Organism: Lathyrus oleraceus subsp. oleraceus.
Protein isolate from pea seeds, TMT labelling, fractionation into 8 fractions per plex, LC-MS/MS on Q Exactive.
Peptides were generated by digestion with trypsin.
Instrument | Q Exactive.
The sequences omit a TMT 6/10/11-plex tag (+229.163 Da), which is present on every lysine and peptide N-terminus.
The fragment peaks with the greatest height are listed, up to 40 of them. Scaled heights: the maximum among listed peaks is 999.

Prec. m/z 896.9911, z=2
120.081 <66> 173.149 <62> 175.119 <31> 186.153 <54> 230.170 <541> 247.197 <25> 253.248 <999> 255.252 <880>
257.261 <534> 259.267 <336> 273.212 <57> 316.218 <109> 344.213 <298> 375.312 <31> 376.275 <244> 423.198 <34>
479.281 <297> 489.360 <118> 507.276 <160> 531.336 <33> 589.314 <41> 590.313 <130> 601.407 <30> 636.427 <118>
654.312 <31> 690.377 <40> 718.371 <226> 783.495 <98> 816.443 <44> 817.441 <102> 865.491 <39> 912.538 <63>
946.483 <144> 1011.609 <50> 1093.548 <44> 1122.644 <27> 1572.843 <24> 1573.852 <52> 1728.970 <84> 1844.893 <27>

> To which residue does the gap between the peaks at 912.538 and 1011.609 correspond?
The residue mass of valine (V) is 99.068, which matches the gap of 99.071.

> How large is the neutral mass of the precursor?
M = (m/z − 1.00728) × 2 = 1791.968 Da.

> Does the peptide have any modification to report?
Yes, this peptide has oxidation on M3.

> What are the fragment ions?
{"y1": 376.28, "y2": 489.36, "y3": 636.43, "y4": 783.50, "y5": 912.54, "y6": 1011.61, "b1": 344.21, "b2": 507.28, "b3": 654.31, "y7-NH3": 1122.64, "b3-CH4SO": 590.31, "b4-CH4SO": 718.37, "b5-CH4SO": 817.44, "b6-CH4SO": 946.48, "b7-CH4SO": 1093.55, "a1": 316.22, "a2": 479.28, "F immonium": 120.08, "tag ion": 230.17}

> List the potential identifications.
NYM[+15.9949]QVEFFLK (0.99)

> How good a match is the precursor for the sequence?
m/z (calc) = 896.9890; error = +2.3 ppm.